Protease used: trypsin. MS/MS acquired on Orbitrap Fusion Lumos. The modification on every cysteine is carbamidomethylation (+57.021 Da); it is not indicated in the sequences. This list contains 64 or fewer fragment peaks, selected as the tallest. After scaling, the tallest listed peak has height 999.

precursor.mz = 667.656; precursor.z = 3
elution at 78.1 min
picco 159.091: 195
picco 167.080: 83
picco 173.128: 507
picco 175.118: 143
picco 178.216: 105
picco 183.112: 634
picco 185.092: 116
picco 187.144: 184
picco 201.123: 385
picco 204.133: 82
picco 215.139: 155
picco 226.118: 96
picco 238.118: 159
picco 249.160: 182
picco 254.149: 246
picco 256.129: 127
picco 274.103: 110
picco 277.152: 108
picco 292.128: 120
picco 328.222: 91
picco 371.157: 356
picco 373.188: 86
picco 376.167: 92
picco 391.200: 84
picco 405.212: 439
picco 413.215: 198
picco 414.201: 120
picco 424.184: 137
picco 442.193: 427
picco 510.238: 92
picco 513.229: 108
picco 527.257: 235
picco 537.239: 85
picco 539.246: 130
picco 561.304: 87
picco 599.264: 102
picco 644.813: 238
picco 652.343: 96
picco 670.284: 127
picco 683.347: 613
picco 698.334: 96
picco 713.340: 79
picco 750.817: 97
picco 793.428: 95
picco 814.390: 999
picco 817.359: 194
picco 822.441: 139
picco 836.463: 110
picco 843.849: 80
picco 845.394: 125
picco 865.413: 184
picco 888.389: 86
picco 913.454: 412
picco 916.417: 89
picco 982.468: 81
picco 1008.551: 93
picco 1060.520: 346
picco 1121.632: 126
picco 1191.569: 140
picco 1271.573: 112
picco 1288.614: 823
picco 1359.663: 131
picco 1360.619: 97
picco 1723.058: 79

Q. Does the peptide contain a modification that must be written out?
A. No modifications to list.

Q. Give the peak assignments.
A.
internal PS-H2O: 167.08
a2: 173.13
b2-H2O: 183.11
internal PS: 185.09
b2: 201.12
internal SAP-H2O: 238.12
b3-H2O: 254.15
internal SAP: 256.13
internal SAD: 274.10
internal PSAD: 371.16
internal PMF: 376.17
y3: 413.22
internal PSADA: 442.19
y4-NH3: 510.24
y4: 527.26
internal PSADAP: 539.25
y11^2: 644.81
y6: 683.35
b8: 713.34
y7: 814.39
y16^2: 865.41
y8: 913.45
y9: 1060.52
y10: 1191.57
y11-NH3: 1271.57
y11: 1288.61
y12: 1359.66

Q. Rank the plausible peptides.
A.
#1 ISAPSADAPMFVMGVNHEK (very strong, 99%)